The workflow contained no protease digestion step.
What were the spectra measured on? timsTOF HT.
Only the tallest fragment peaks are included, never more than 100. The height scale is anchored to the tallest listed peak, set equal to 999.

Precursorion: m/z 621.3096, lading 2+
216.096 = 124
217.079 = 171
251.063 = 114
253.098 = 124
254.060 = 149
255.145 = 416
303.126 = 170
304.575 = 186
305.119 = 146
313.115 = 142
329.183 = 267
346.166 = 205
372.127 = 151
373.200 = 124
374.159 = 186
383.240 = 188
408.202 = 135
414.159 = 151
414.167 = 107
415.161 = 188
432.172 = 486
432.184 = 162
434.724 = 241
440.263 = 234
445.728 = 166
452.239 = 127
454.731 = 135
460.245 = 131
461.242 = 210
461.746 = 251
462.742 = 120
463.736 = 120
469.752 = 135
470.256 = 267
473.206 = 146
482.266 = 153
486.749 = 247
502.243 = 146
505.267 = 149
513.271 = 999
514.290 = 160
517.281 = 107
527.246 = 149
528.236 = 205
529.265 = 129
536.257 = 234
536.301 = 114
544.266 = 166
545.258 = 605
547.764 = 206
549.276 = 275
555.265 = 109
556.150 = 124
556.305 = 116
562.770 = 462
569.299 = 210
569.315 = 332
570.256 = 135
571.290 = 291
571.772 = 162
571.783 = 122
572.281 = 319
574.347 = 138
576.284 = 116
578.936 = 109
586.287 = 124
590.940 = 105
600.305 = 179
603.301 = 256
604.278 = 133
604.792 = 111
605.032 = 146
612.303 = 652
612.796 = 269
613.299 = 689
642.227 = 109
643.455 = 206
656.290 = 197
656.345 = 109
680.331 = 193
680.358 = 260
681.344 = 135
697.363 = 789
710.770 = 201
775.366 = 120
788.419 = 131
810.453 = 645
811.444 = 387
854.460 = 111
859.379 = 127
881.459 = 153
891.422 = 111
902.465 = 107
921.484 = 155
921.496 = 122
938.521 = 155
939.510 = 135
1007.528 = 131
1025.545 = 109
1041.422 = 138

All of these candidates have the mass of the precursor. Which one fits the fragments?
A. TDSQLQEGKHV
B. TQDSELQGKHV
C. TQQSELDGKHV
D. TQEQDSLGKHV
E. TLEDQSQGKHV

The answer is A.

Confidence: very strong
Annotated peaks: 513.271 is y9(2+), 697.363 is y6, 612.303 is precursor-18(2+), 810.453 is y7, 545.258 is b5, 432.172 is b4, 562.770 is b10(2+), 255.145 is y2, 612.796 is precursor-17(2+), 329.183 is int(SQL), 440.263 is y4, 461.242 is y8-17(2+), 569.299 is y5, 528.236 is b5-17, 656.290 is b6-17, 680.331 is y6-17, 383.240 is y3, 217.079 is b2, 921.484 is y8-17, 938.521 is y8, 414.159 is b4-18, 527.246 is b5-18, 469.752 is y8(2+), 1007.528 is y9-18, 859.379 is b8, 1025.545 is y9